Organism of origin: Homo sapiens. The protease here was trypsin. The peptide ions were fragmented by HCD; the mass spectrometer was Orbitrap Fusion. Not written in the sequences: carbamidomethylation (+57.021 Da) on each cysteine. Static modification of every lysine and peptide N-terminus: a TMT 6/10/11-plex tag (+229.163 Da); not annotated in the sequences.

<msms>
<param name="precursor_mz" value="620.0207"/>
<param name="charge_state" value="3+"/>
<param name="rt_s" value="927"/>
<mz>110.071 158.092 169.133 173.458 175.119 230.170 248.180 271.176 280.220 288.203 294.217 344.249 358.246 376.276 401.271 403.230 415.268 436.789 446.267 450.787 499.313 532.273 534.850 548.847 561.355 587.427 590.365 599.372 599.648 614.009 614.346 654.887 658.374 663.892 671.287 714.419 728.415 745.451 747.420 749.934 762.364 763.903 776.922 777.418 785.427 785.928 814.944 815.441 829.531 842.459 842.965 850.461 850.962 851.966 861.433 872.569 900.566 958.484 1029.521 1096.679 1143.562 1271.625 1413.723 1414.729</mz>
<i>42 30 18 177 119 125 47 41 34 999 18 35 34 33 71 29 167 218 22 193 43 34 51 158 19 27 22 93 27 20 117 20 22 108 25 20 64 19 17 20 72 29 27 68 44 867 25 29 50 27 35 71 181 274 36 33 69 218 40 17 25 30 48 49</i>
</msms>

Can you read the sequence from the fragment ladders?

Neutral precursor mass: 1857.040 Da, from m/z 620.0207 at charge 3+.

y ions in order from the C-terminus, measured from water plus a proton (19.018):
y1 175.119: +156.101 = R
y2 288.203: +113.084 = L/I
y3 403.230: +115.027 = D
y4 532.273: +129.043 = E
y6 762.364: +230.091 = perhaps E + T, or M + V (order unknown)
y7 861.433: +99.069 = V
y8 958.484: +97.051 = P
y9 1029.521: +71.037 = A
y10 1143.562: +114.041 = N
y11 1271.625: +128.063 = Q
Last y -> MH+ (whole peptide): 586.42 = K(+229.16) with the terminal +229.16

b ions in order from the N-terminus, measured from a proton (1.007):
b1 587.427: +586.420 = K(+229.16) with the terminal +229.16
b3 829.531: +242.104 = perhaps N + Q (order unknown)
b4 900.566: +71.035 = A
b6 1096.679: +196.113 = perhaps P + V (order unknown)

Result: KQNAPV<230.091>EDLR, incomplete where a mass is shown. L = Leu or Ile.

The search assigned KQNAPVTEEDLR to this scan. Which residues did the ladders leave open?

TE accounts for the 230.091 gap (calc. 230.090).
Total: 1857.036 Da calculated, 1857.040 Da from the precursor.

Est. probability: 99%
Peak assignments: 158.092 (y1-NH3) | 175.119 (y1) | 230.170 (cleaved tag) | 271.176 (y2-NH3) | 288.203 (y2) | 294.217 (b1^2) | 358.246 (b2^2) | 403.230 (y3) | 415.268 (b3^2) | 450.787 (b4^2) | 499.313 (b5^2) | 532.273 (y4) | 548.847 (b6^2) | 587.427 (b1) | 590.365 (b7-H2O^2) | 599.372 (b7^2) | 614.009 (parent-H2O^3) | 614.346 (parent-NH3^3) | 654.887 (b8-H2O^2) | 663.892 (b8^2) | 671.287 (int PVTEED) | 728.415 (b9^2) | 762.364 (y6) | 776.922 (b10-H2O^2) | 777.418 (b10-NH3^2) | 785.928 (b10^2) | 829.531 (b3) | 861.433 (y7) | 872.569 (a4) | 900.566 (b4) | 958.484 (y8) | 1029.521 (y9) | 1096.679 (b6) | 1143.562 (y10) | 1271.625 (y11)